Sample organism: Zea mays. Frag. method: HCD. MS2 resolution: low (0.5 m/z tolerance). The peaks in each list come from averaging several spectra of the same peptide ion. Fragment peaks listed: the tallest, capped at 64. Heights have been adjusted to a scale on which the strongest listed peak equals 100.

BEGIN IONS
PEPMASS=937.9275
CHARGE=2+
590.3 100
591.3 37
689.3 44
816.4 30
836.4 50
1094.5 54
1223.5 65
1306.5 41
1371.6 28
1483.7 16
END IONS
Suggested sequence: DYLLM[+15.9949]EEEFVASQER (fairly confident)
Molecular formula: C81H123N19O30S
Monoisotopic mass: 1873.8404 Da
Backbone bonds with an ion: 6 of 14
Order not fixed by the main ion series: D1-L3, L4-M5, A11-R15
Interpreted peaks: 590.3 y5+, 591.3 y5+ iso1, 689.3 y6+, 836.4 y7+, 1094.5 y9+, 1223.5 y10+, 1483.7 y12+